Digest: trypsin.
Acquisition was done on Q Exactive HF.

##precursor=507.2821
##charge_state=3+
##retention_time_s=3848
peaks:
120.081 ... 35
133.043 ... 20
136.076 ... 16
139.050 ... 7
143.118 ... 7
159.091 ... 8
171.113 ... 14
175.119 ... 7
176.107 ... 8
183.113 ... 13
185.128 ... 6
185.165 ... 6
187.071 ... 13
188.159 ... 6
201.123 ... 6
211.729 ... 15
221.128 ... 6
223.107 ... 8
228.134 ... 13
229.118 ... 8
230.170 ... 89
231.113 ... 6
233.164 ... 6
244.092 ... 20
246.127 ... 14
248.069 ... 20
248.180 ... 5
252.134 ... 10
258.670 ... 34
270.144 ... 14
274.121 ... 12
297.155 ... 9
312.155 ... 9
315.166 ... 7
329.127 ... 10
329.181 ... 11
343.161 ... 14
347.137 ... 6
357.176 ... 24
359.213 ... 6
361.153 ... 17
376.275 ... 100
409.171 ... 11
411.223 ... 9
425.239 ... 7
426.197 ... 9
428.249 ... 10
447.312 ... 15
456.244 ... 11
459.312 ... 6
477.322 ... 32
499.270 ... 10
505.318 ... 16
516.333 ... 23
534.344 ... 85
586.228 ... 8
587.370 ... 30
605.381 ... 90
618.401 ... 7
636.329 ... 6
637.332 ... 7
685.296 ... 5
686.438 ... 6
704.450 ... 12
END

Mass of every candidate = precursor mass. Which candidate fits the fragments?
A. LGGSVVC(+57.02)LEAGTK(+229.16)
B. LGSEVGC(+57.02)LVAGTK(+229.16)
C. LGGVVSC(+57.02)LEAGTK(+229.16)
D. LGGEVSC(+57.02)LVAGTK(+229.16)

Answer: D (LGGEVSC(+57.02)LVAGTK(+229.16)). b and y ion matches: 7 for A, 6 for B, 6 for C and 9 for D.

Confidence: almost certain
Peak annotations: y1 (376.275), y2 (477.322), y3 (534.344), y4 (605.381), y5 (704.450), b2 (171.113), b3 (228.134), b4 (357.176), b5 (456.244), y2-H2O (459.312), y3-H2O (516.333), y3-H2O 2+ (258.670), y4-H2O (587.370), y5-H2O (686.438), b7-H2O (685.296), a2 (143.118), a4 (329.181), a5 (428.249), internal GE (187.071), internal EV-CO (201.123), internal EV (229.118), internal GGE (244.092), internal C(+57.02)L-CO (246.127), internal SC(+57.02) (248.069), internal C(+57.02)L (274.121), internal VSC(+57.02)-H2O (329.127), internal GGEV (343.161), internal VSC(+57.02) (347.137), internal SC(+57.02)L (361.153), Imm-C(cam) (133.043), intact tag (230.170)